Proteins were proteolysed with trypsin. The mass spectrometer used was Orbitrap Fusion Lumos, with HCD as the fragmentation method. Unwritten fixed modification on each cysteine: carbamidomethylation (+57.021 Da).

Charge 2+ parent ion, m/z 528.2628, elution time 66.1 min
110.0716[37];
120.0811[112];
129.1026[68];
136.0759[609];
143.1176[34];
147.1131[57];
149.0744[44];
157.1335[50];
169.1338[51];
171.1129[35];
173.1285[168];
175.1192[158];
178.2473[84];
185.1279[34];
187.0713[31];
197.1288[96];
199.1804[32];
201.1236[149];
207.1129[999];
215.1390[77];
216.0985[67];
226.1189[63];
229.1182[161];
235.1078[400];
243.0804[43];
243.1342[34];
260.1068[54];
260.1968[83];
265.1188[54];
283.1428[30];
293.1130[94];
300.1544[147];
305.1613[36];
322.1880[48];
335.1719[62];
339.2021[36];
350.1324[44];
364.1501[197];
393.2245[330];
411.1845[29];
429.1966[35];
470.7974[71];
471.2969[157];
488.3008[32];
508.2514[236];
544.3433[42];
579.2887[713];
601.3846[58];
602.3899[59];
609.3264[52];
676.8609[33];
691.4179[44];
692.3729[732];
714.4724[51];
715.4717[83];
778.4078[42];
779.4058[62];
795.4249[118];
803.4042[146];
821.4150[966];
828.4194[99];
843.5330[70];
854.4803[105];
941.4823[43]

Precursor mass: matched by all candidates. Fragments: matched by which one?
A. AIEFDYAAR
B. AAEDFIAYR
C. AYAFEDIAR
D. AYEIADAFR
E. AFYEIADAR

Pick D, AYEIADAFR.

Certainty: very high
Peak assignments: imm. F (120.0811), imm. Y (136.0759), int IA-CO (157.1335), y1+ (175.1192), int IA (185.1279), int AD (187.0713), a2+ (207.1129), int EI-CO (215.1390), b2+ (235.1078), int EI (243.1342), int YE-CO (265.1188), int YE (293.1130), int IAD (300.1544), y2-NH3+ (305.1613), y2+ (322.1880), b3+ (364.1501), y3+ (393.2245), int EIAD (429.1966), y4+ (508.2514), y5+ (579.2887), y6+ (692.3729), y7-H2O+ (803.4042), y7+ (821.4150)